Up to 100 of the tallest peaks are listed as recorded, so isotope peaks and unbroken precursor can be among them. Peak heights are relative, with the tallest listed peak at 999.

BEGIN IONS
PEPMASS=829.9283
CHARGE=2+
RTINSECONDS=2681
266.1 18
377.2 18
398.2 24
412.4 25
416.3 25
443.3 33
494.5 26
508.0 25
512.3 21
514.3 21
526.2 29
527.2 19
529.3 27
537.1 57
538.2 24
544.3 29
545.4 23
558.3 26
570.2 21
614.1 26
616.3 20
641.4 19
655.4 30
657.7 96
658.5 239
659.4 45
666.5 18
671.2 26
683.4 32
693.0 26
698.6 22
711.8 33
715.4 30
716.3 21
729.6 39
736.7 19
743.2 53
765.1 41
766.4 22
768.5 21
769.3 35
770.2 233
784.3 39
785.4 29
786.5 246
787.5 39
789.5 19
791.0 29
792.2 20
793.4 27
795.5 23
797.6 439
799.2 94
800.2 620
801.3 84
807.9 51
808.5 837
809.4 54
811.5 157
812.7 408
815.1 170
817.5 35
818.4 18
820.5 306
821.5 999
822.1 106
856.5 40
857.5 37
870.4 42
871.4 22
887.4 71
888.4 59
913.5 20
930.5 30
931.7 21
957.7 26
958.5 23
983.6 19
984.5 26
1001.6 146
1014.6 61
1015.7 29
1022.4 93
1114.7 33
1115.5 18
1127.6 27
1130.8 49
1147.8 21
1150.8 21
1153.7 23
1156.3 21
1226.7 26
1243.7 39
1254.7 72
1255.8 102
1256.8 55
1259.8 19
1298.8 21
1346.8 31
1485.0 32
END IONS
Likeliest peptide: [+43.0058]-LRSEESNAALEQIR (80%)
Identified fragments: 398.2 [y(3)-H2O+], 416.3 [y(3)+], 512.3 [b(4)-NH3+], 529.3 [b(4)+], 658.5 [y(5)+ or b(5)+], 729.6 [y(6)+], 800.2 [y(7)+], 801.3 [y(7)+ iso1], 820.5 [p-H2O++], 913.5 [b(8)-NH3+], 930.5 [b(8)+], 1001.6 [y(9)+ or b(9)+], 1114.7 [b(10)+], 1115.5 [b(10)+ iso1], 1226.7 [b(11)-NH3+], 1243.7 [b(11)+], 1346.8 [y(12)+]

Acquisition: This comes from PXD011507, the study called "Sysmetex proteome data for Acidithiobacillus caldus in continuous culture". The analysed material came from Acidithiobacillus caldus. Proteins were digested with trypsin. Fragment spectra were generated by CID and measured on LTQ Orbitrap Elite. Expect fragment mass errors of up to 0.5 m/z.